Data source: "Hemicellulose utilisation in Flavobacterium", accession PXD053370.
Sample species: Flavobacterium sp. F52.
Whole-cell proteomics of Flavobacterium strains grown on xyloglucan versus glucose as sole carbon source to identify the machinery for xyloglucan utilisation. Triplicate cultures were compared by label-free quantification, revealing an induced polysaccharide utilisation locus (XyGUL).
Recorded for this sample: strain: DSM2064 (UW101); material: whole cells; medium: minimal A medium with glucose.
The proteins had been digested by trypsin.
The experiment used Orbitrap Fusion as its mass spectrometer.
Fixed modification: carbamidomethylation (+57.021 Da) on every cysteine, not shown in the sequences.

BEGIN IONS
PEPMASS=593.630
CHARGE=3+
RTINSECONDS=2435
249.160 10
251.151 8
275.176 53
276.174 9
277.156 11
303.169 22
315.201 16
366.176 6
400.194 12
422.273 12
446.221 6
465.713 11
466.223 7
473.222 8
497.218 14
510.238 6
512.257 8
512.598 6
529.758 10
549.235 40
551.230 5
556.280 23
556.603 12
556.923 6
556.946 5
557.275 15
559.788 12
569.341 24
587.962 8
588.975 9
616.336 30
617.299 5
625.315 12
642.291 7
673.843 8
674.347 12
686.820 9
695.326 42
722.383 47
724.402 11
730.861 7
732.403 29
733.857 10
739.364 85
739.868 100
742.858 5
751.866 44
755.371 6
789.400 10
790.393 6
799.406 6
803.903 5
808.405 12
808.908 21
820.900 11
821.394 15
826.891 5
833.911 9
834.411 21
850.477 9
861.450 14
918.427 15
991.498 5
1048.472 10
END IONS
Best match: YIIHDFEEYFFKK
Match probability: 0.99
Could also be: none
Modified residues: none
Bond coverage: 8 of 12
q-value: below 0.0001
Precursor neutral mass: 1777.868 Da
Matched peaks: 751.866 = y11 2+; 695.326 = y10 2+; 732.403 = y5; 569.341 = y4; 808.908 = y12 2+ 13C; 918.427 = b7; 861.450 = y6; 808.405 = y12 2+; 422.273 = y3; 277.156 = b2; 249.160 = a2; 789.400 = b6; 686.820 = y10-NH3 2+; 587.962 = prec-NH3 3+; 799.406 = y12-H2O 2+; 366.176 = internal IHD; 742.858 = y11-H2O 2+